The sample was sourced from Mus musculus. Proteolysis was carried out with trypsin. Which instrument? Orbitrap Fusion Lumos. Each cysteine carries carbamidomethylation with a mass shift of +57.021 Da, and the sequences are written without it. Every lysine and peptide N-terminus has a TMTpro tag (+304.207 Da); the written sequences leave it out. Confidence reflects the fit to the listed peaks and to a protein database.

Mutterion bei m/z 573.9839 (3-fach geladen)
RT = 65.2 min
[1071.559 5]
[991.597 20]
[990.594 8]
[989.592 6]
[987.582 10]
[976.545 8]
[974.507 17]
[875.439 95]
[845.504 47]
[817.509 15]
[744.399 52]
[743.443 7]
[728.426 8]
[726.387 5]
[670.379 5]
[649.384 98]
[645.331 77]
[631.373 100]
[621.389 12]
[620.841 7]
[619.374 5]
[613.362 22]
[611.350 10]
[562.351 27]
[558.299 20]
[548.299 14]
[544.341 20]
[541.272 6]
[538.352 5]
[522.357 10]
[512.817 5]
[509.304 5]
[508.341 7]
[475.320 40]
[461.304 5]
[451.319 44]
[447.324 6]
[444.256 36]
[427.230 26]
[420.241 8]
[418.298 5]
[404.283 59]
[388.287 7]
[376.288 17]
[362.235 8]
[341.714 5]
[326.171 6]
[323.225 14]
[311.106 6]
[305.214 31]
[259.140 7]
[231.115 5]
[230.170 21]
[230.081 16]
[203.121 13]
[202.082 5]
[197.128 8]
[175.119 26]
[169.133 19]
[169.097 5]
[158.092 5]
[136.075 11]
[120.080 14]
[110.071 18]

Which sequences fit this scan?
VASSPVMVSNPATR, 99%

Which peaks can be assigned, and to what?
y1 at 175.119 | y4 at 444.256 | y5 at 558.299 | y6 at 645.331 | y7 at 744.399 | y8 at 875.439 | y9 at 974.507 | y10 at 1071.559 | b1 at 404.283 | b2 at 475.320 | b3 at 562.351 | b4 at 649.384 | b6 at 845.504 | b7 at 976.545 | y1-NH3 at 158.092 | y2-NH3 at 259.140 | y4-NH3 at 427.230 | y5-NH3 at 541.272 | y7-H2O at 726.387 | b3-H2O at 544.341 | b4-H2O at 631.373 | b5-H2O at 728.426 | a1 at 376.288 | a2 at 447.324 | a4 at 621.389 | a6 at 817.509 | int PA at 169.097 | int PV-CO at 169.133 | int PV at 197.128 | int SN at 202.082 | int VM-CO at 203.121 | int VM at 231.115 | tag ion at 305.214

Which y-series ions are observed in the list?
y1, y4, y5, y6, y7, y8, y9 and y10.